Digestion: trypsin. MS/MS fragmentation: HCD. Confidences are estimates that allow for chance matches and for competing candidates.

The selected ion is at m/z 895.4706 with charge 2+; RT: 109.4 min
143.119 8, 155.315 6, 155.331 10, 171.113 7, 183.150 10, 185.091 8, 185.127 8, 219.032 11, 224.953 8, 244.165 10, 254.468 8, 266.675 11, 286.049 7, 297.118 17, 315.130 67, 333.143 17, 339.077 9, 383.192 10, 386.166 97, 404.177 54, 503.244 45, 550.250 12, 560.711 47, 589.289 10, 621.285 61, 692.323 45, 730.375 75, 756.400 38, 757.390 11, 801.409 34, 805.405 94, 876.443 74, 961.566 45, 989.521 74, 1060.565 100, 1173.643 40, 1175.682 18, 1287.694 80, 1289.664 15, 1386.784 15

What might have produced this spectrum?
[+43.0058]-STTAVNLALALAANDSSK
Confidence: near certain, 99%
Not ruled out: none found

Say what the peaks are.
550.25 (y5) | 621.29 (y6) | 692.32 (y7) | 805.41 (y8) | 876.44 (y9) | 989.52 (y10) | 1060.57 (y11) | 1173.64 (y12) | 1287.69 (y13) | 333.14 (b3) | 404.18 (b4) | 503.24 (b5) | 730.38 (b7) | 801.41 (b8) | 315.13 (b3-H2O) | 386.17 (b4-H2O) | 143.12 (int. AV-CO) | 171.11 (int. AV) | 185.13 (int. LA)

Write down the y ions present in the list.
y5, y6, y7, y8, y9, y10, y11, y12 and y13.

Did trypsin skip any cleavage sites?
No, none.